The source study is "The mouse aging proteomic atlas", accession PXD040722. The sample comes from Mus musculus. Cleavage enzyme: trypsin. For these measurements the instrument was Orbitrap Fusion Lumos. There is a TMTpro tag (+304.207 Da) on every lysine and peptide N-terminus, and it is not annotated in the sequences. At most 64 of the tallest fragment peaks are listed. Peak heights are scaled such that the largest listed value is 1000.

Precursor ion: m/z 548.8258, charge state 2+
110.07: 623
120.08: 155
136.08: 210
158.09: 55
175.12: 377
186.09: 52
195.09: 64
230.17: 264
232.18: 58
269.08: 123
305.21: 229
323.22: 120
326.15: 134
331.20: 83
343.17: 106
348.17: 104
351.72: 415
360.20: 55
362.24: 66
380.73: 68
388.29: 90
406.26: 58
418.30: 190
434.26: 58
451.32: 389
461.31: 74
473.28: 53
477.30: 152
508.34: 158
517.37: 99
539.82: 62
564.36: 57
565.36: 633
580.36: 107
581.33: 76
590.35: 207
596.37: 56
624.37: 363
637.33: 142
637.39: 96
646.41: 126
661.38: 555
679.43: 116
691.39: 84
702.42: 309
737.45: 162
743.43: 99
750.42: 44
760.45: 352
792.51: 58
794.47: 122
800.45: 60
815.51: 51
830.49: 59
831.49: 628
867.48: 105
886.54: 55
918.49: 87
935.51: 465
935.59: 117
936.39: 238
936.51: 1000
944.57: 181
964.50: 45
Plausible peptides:
1. TAFLGQR (confident, 99%)
PTMs: only the fixed ones
Mass error: +0.8 ppm
Intensity explained: 18%
Bond coverage: 6 of 6
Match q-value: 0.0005
Precursor neutral mass: 1095.637 Da
Residues whose order the peaks leave open: none
Interpreted peaks: 175.12 [y1]; 360.20 [y3]; 473.28 [y4]; 691.39 [y6]; 406.26 [b1]; 477.30 [b2]; 624.37 [b3]; 737.45 [b4]; 794.47 [b5]; 158.09 [y1-NH3]; 343.17 [y3-NH3]; 596.37 [a3]; 539.82 [prec-H2O²⁺]; 120.08 [imm. F]; 305.21 [whole tag]